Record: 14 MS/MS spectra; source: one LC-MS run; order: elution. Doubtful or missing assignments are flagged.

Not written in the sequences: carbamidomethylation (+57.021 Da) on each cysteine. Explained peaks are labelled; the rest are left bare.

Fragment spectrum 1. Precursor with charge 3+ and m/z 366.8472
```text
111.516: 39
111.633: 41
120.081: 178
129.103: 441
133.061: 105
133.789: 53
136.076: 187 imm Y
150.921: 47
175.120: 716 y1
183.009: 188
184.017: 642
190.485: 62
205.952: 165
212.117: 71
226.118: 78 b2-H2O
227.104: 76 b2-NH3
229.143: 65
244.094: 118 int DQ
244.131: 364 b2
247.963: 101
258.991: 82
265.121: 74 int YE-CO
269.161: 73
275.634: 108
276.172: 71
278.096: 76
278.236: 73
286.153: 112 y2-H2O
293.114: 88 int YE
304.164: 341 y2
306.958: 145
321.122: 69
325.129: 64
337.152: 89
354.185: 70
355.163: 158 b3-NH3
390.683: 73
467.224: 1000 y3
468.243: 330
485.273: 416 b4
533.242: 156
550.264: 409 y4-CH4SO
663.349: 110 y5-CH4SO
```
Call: KDQIM(+15.99)YER [confident]

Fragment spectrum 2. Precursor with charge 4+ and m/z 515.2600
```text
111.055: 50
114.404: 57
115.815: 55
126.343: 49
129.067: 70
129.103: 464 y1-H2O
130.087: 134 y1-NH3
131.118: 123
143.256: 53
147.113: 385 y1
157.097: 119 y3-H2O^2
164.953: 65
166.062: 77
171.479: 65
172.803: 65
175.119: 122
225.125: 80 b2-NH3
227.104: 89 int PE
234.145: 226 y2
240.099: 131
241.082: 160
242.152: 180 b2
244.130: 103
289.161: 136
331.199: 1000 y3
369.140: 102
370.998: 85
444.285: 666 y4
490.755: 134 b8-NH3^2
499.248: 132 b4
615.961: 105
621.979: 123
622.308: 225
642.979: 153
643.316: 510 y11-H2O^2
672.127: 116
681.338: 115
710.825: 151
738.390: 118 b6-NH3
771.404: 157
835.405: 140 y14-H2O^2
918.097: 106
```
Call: LQEQQKKNPEM(+15.99)EDLPSK [probable]

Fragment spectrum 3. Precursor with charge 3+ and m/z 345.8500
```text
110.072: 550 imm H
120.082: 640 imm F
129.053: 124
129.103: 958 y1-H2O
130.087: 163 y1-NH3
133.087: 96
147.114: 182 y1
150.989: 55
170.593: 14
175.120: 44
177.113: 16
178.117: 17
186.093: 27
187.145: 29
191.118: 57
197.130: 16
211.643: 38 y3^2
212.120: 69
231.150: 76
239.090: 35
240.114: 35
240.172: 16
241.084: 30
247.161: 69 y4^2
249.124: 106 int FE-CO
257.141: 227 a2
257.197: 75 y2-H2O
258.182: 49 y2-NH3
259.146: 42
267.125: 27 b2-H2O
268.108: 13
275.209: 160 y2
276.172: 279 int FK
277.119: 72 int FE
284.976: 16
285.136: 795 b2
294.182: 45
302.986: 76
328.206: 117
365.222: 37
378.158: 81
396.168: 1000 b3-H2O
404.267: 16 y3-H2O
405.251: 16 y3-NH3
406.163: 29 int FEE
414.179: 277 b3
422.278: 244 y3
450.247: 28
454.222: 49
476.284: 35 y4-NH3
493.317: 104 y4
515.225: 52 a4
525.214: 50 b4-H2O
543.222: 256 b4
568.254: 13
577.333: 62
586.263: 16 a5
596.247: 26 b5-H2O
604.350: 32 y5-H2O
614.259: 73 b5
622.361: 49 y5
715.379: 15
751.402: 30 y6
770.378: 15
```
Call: HFEEAFKK [probable]

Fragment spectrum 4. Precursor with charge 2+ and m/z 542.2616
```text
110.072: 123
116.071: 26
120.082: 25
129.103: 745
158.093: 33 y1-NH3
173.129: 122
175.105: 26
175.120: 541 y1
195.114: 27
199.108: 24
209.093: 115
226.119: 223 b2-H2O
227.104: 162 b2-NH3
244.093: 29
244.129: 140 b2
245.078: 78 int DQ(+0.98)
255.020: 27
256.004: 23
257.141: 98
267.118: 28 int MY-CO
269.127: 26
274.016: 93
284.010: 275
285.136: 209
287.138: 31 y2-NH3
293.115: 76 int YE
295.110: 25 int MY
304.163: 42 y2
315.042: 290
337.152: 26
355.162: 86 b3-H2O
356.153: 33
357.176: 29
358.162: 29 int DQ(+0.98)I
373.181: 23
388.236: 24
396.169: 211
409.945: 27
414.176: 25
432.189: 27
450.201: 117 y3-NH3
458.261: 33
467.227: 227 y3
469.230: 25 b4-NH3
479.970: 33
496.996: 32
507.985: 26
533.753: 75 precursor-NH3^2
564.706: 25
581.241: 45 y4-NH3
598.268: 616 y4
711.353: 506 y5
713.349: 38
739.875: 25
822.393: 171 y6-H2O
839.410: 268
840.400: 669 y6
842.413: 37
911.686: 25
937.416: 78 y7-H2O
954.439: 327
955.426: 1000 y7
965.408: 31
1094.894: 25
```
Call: KDQ(+0.98)IMYER [confident]

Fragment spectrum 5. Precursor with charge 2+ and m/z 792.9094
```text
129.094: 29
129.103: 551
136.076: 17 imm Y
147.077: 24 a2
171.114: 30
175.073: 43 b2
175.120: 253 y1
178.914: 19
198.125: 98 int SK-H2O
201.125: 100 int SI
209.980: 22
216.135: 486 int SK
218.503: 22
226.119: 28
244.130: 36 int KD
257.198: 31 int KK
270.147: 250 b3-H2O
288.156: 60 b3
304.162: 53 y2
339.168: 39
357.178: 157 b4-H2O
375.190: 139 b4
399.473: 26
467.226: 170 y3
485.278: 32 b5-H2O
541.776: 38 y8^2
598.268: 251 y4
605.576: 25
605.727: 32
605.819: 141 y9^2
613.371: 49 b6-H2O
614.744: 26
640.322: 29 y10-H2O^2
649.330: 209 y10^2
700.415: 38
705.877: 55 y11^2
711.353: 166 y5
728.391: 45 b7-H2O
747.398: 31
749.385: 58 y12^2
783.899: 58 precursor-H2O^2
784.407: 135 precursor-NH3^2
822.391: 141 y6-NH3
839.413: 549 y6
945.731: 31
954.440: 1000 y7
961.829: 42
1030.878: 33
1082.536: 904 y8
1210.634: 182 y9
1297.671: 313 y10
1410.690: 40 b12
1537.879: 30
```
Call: SSISKKDQIMYER [confident]

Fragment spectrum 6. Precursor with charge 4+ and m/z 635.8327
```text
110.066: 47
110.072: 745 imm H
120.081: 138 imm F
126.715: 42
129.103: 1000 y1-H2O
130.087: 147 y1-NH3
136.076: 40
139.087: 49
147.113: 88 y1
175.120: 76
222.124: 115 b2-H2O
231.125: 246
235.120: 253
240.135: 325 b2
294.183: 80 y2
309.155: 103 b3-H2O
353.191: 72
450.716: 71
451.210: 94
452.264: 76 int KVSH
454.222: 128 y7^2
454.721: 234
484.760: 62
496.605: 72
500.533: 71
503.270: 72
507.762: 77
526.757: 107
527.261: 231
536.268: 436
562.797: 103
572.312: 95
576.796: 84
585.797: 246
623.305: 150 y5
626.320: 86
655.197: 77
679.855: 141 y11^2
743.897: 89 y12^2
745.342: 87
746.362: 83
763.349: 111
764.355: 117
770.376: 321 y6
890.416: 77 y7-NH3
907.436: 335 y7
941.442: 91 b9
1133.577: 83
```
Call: (-17.03)-QKSGNEKGELKVSHKHFEEAFK [probable]

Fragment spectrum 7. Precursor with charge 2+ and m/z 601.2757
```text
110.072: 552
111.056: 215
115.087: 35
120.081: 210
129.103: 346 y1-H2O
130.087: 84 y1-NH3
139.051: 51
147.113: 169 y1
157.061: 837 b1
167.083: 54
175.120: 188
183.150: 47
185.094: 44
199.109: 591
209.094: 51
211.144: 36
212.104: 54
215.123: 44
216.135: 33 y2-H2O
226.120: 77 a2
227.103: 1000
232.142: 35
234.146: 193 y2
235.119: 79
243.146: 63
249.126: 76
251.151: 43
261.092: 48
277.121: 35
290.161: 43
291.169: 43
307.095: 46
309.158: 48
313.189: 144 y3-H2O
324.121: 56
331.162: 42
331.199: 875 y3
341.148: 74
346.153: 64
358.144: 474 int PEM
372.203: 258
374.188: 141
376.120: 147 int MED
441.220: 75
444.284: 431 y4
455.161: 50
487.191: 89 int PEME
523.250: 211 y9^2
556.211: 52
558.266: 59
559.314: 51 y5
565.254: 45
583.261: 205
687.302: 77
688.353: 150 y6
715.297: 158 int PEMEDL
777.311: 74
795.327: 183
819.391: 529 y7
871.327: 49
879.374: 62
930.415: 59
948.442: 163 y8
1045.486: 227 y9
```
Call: (+42.01)-NPEMEDLPSK [confident]

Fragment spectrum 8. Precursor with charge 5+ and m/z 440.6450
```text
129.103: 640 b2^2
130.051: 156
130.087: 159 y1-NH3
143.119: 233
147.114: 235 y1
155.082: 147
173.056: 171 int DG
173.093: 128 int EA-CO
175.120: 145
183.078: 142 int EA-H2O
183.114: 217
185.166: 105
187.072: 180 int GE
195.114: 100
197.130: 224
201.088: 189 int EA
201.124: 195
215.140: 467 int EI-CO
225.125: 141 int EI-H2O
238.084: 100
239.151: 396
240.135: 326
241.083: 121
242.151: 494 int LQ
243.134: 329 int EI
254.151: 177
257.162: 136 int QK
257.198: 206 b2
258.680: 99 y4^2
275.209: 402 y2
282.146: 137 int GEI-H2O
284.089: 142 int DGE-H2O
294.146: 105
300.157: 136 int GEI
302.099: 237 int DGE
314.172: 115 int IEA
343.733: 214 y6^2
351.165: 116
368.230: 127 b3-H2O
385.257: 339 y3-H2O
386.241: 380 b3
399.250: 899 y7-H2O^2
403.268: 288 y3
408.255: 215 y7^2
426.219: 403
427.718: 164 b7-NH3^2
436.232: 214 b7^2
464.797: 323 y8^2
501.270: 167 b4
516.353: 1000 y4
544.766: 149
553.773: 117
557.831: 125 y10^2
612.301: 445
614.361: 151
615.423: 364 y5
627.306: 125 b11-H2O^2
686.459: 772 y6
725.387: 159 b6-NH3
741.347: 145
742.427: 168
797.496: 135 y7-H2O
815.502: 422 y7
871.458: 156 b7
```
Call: KKEDLQEVDGEIEAVLQKK [confident]

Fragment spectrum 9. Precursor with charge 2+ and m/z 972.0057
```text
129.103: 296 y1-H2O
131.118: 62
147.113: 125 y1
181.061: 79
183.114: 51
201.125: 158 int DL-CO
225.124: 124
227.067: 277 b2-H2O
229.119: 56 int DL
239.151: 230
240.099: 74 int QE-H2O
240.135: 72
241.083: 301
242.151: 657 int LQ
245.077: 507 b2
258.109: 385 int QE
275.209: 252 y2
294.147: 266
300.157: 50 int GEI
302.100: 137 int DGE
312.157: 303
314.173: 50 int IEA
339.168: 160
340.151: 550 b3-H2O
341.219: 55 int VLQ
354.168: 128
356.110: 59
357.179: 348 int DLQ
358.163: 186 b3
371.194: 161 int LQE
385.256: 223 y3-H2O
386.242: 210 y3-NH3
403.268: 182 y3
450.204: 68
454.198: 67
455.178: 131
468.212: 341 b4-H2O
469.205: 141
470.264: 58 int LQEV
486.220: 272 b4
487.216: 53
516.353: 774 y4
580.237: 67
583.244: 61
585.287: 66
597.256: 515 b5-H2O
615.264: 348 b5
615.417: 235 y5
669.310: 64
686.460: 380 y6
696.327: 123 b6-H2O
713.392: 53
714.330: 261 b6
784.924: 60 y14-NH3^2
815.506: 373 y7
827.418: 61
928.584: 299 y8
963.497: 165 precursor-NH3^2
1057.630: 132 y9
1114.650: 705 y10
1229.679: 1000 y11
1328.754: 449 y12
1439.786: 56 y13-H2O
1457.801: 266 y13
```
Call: EDLQEVDGEIEAVLQKK [confident]

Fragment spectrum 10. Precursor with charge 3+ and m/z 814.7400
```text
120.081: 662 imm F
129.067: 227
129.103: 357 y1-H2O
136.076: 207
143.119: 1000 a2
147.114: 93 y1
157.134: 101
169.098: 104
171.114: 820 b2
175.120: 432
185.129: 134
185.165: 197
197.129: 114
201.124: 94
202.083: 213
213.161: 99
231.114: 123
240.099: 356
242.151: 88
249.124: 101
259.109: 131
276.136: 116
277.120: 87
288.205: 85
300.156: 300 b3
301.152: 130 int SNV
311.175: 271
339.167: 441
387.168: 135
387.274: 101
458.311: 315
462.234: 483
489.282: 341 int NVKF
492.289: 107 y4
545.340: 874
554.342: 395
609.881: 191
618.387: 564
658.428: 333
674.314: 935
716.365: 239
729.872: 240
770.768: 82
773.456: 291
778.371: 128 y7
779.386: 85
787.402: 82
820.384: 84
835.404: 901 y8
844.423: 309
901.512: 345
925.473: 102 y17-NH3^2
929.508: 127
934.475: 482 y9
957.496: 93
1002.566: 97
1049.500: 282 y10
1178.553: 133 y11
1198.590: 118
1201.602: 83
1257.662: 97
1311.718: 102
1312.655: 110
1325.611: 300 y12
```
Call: GLEFQISNVKFEDVGGNDMTLK selected as M+1 [likely] / GLEFQ(+0.98)ISNVKFEDVGGNDMTLK [unlikely]
The extra dalton could be deamidation or an isotope peak.

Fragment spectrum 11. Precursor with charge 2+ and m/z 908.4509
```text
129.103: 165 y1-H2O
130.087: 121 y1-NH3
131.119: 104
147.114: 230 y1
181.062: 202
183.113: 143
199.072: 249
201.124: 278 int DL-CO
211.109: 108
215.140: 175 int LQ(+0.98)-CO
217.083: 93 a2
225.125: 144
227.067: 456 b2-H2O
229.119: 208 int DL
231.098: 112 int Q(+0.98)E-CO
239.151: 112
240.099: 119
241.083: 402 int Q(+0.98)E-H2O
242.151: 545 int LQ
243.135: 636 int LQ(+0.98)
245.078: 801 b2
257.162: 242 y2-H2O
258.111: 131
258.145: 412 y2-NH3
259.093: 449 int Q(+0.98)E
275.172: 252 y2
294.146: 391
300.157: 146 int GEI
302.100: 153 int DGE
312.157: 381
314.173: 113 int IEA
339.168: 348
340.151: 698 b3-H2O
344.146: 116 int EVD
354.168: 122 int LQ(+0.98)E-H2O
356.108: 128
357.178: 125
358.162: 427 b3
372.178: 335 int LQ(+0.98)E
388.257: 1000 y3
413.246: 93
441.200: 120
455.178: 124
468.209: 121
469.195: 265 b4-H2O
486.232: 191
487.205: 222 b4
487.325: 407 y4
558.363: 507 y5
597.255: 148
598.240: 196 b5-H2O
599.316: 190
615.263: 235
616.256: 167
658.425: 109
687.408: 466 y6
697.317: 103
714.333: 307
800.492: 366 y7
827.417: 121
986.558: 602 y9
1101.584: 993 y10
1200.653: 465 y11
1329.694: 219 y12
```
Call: EDLQ(+0.98)EVDGEIEAVLQK [possible] / EDLQEVDGEIEAVLQK selected as M+1 [possible]
The extra dalton could be deamidation or an isotope peak.

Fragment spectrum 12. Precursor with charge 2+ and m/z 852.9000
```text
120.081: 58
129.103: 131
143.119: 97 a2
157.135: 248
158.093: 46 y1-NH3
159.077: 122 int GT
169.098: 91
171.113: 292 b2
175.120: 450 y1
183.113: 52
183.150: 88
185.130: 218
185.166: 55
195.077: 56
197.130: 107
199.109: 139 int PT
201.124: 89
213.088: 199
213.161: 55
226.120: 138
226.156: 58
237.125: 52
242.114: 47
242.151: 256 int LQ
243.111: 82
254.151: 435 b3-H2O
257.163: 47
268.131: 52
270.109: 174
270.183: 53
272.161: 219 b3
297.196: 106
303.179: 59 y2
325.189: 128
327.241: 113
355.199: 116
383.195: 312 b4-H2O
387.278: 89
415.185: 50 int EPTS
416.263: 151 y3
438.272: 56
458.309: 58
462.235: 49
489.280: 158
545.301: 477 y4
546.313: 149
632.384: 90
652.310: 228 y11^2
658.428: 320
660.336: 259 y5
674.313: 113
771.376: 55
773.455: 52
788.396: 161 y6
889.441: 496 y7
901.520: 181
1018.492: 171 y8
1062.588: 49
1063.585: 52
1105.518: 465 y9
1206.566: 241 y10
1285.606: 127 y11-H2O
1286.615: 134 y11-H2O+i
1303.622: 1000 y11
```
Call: LGTEPTSETQDELQR selected as M+1 [probable]

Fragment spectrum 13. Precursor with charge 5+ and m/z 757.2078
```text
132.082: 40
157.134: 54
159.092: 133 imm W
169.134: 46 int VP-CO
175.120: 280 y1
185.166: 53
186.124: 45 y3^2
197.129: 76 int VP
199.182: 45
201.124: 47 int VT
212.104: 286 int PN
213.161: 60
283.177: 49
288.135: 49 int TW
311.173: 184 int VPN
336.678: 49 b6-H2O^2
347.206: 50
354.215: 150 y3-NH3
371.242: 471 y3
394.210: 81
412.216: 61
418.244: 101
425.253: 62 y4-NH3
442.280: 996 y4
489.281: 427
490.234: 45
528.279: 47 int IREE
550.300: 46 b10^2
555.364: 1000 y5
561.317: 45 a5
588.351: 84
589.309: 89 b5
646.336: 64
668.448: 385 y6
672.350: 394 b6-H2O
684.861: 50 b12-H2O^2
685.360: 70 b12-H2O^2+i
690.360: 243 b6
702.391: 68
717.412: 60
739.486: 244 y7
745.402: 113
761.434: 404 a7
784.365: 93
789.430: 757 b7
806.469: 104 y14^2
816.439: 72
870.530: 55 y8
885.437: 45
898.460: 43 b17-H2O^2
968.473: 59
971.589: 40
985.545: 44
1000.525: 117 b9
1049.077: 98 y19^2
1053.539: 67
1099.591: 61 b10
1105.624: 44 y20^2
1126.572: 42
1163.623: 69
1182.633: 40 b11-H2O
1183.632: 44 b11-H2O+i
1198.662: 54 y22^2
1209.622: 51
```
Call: REGFVTVPNVTWADIGALEDIREELTMAILAPVR [confident]

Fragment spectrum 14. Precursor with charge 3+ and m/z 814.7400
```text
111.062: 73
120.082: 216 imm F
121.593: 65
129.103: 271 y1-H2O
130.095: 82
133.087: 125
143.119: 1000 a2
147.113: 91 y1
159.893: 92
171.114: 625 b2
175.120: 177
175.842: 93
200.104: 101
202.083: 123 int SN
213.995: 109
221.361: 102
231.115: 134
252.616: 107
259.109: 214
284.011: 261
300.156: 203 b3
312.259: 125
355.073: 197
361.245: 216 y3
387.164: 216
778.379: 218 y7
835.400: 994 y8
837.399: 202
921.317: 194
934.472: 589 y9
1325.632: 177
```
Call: GLEFQISNVKFEDVGGNDMTLK selected as M+1 [possible] / GLEFQ(+0.98)ISNVKFEDVGGNDMTLK [unlikely] / GLEFQISN(+0.98)VKFEDVGGNDMTLK [unlikely]

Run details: The sample was prepared from Homo sapiens. enzyme=trypsin. The peptide ions were fragmented by HCD.